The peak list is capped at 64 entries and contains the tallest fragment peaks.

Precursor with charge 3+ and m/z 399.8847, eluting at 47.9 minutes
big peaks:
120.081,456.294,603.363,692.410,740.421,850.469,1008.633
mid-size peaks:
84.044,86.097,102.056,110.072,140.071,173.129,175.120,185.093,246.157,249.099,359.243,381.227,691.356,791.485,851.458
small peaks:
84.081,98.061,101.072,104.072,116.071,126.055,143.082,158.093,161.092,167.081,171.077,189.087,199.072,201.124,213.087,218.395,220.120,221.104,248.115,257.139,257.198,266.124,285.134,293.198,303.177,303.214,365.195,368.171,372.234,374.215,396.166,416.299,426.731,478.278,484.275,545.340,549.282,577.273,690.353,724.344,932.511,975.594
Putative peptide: ETVQHFPLAR 99%
Chemical formula: C54H84N16O15
Error: +1.7 ppm
Bonds covered: 7 of 9
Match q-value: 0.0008
Order taken from the database: E1-T2, V3-Q4
Peak annotations: 175.120 [y1], 246.157 [y2], 359.243 [y3], 456.294 [y4], 603.363 [y5], 740.421 [y6], 484.275 [y8++], 158.093 [y1-NH3], 851.458 [y7-NH3], 213.087 [b2-H2O], 577.273 [b5-H2O], 724.344 [b6-H2O], 102.056 [a1], 173.129 [internal-TV-CO], 201.124 [internal-TV], 257.139 [internal-HF-CO], 266.124 [internal-QH], 285.134 [internal-HF], 365.195 [internal-VQH], 84.044 [imm(E-H2O)], 86.097 [imm(L/I)], 101.072 [imm(Q)], 110.072 [imm(H)], 120.081 [imm(F)]
Likely co-fragmented peptide: ESSTVFELKR, 3+, precursor 399.22. Ions: 303.214 [y2], 416.299 [y3], 545.340 [y4], 692.410 [y5], 791.485 [y6]

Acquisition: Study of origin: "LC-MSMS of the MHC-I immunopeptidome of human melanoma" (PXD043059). Sample from Homo sapiens. Experimental condition: extract: MHC class I immunoprecipitated peptides. The peptides went into the measurement without being digested by a protease. Source instrument: orbitrap.